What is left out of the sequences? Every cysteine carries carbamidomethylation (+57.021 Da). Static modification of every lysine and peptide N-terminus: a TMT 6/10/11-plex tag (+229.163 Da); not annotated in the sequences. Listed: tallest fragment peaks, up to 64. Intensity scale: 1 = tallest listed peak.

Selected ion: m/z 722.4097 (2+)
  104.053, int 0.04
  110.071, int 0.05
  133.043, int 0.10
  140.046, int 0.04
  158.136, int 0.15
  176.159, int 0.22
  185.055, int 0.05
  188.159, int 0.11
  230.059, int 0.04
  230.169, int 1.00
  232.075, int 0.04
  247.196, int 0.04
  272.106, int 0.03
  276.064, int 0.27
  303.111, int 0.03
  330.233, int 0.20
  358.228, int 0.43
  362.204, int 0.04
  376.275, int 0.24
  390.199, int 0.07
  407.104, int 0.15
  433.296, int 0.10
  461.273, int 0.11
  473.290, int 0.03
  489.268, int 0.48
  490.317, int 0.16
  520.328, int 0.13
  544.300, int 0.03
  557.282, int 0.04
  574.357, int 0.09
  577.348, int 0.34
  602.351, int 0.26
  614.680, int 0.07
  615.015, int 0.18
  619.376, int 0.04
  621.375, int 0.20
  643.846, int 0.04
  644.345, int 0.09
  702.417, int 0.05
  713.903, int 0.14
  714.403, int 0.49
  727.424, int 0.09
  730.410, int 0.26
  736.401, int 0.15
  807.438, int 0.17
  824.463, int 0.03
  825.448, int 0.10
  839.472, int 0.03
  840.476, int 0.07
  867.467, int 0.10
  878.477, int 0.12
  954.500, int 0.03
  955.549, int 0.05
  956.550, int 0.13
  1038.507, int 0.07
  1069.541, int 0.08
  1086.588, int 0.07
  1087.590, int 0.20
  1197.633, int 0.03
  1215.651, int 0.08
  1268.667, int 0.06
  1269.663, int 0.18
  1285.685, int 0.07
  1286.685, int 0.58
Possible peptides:
  QMIQHSNK [99%]
Mods: only the fixed ones
Formula: C56[13C]8H108N16[15N]2O17S
Precursor error: -1.5 ppm
Matched intensity: 49%
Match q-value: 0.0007
Matched peaks:
104.053,imm(M)
110.071,imm(H)
230.169,whole tag
330.233,a1
358.228,b1
376.275,y1
461.273,a2
473.290,y2-17
489.268,b2
490.317,y2
574.357,a3
577.348,y3
602.351,b3
702.417,a4
714.403,y4
730.410,b4
839.472,a5
867.467,b5
954.500,b6
955.549,y6
1086.588,y7

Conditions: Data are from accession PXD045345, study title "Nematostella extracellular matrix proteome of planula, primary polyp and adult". Biological source: Nematostella vectensis. Sample details: material: decellularized mesoglea (extracellular matrix). Proteolysis: trypsin. Mass spectrometer used: Q Exactive.